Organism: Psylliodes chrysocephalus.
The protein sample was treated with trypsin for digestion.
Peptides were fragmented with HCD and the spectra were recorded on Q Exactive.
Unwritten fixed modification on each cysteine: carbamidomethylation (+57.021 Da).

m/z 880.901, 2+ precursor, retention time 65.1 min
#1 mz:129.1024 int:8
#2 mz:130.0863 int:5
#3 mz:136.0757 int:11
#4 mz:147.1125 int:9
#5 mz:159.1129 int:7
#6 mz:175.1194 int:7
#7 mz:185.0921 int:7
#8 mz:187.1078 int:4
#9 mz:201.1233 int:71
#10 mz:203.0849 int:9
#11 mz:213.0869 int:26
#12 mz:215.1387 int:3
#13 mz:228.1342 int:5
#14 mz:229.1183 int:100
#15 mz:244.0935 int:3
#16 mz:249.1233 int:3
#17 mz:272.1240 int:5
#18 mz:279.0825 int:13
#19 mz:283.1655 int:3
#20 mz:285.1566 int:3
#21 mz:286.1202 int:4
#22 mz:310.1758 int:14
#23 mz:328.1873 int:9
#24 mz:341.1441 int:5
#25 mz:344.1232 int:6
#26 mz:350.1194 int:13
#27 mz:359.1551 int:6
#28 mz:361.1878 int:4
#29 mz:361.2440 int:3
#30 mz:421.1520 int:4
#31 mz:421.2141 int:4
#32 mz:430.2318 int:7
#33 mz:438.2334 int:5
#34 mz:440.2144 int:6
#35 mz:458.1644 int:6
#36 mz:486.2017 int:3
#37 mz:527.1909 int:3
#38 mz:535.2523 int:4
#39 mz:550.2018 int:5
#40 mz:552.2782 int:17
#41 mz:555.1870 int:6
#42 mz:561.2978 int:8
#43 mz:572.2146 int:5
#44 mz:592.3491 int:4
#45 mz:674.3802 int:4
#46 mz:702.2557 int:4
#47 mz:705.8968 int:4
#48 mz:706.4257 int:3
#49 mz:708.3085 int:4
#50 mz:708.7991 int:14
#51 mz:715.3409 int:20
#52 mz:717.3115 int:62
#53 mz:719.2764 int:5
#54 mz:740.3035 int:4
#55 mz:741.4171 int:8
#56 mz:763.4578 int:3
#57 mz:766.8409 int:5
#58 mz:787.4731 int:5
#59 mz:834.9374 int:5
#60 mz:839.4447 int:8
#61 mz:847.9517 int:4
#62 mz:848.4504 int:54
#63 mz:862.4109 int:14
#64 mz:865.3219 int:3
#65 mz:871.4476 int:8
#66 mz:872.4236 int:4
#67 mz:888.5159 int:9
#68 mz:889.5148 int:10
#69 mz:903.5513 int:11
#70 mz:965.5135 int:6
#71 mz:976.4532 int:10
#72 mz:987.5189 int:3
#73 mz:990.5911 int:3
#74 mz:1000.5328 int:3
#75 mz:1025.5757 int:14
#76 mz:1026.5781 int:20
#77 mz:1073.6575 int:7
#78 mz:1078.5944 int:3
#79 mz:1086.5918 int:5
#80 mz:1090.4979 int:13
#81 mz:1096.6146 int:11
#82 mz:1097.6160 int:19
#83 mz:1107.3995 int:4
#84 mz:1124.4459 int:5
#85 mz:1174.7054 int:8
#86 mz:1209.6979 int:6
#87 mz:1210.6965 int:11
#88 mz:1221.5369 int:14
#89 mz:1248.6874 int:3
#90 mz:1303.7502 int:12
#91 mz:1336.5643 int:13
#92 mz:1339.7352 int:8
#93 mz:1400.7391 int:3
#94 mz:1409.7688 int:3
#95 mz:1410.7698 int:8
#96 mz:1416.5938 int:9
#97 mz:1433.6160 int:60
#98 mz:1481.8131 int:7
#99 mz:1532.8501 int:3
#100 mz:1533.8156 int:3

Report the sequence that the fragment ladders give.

Precursor record: m/z 880.901 | charge 2+ | neutral mass 1759.787 Da.

y series from the C-terminal end, starting value H2O + H+ (19.018):
y1 147.1125: +128.0947 = K
y2 310.1758: +163.0633 = Y
y3 438.2334: +128.0576 = Q
y4 552.2782: +114.0448 = N
y5 715.3409: +163.0627 = Y
y6 862.4109: +147.0700 = F
y7 976.4532: +114.0423 = N
y8 1090.4979: +114.0447 = N
y9 1221.5369: +131.0390 = M
y10 1336.5643: +115.0274 = D
y11 1433.6160: +97.0517 = P
Mass difference, last y ion to MH+: 327.18 = residues not identified by this step

b fragments, read from the N-terminus, starting with one proton (1.007):
b2 229.1183: +228.1110 = possibly D + L/I, or E + V, or M + P
b3 328.1873: +99.0690 = V

Combined: {228.1110}VPDMNNFYNQYK. These steps give only the mass of each gap.

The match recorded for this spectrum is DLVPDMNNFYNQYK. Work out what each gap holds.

228.1110 = DL (calculated 228.111)
The whole peptide comes to 1759.788 Da, against 1759.787 measured.

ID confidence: almost certain, 99%
Peak labels:
229.1183  b2
201.1233  a2
717.3115  y11 2+
1433.6160  y11
213.0869  internal PD
715.3409  y5
552.2782  y4
1221.5369  y9
708.7991  y11-NH3 2+
310.1758  y2
862.4109  y6
1336.5643  y10
1090.4979  y8
136.0757  Y immonium
976.4532  y7
328.1873  b3
1416.5938  y11-NH3
147.1125  y1
129.1024  y1-H2O
185.0921  internal PD-CO
130.0863  y1-NH3
572.2146  internal PDMNN
438.2334  y3
766.8409  y12 2+
535.2523  y4-NH3
708.3085  y11-H2O 2+